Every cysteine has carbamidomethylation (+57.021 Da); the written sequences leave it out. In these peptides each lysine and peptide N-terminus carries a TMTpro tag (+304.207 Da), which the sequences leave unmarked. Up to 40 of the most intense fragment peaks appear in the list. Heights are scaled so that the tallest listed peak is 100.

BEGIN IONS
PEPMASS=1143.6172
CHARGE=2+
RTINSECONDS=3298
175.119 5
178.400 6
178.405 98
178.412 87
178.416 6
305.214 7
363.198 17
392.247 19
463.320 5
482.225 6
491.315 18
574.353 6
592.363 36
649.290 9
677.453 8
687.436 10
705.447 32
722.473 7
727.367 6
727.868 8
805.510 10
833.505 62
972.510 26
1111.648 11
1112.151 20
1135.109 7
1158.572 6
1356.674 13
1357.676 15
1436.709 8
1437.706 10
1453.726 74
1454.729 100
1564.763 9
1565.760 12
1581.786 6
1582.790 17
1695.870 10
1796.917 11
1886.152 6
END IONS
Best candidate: SVTIQPPTGEPLLGNDSTR
Confidence in the match: high, 99%
Modifications: only the fixed ones; Chemical formula: C92[13C]7H165N25[15N]2O34; Monoisotopic mass: 2285.2188 Da; Mass error: +0.5 ppm; Intensity explained: 66%; Bond coverage: 11 of 18; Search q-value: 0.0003; Protein's organism: Homo sapiens
Fragment ions:
y14+i 1454.73
y14 1453.73
b5 833.51
b3 592.36
b4 705.45
y9 972.51
b1 392.25
b2 491.32
y3 363.20
y13+i 1357.68
y13 1356.67
y15-NH3+i 1565.76
a5 805.51
b4-H2O 687.44
y14-NH3+i 1437.71
y6 649.29
y15-NH3 1564.76
y14-NH3 1436.71
y14(2+)+i 727.87
a4 677.45
parent-NH3(2+) 1135.11
whole tag 305.21
y11 1158.57
y14(2+) 727.37
int PPTGE 482.23
y15 1581.79
b3-H2O 574.35
a2 463.32
y1 175.12

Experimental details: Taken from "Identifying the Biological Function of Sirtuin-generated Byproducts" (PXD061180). Species of origin: Homo sapiens. Experimental condition: strain: HCT116; material: cell lysate; extract: soluble fraction after 48-58 °C heat gradient; multiplexed treatments: water control, O-acetyl-ADP-ribose, ADP-ribose, nicotinamide, NAD, AMP (1 mM each). The peptides result from digestion with trypsin. The mass spectrometer used was Orbitrap Fusion Lumos, with HCD as the fragmentation method.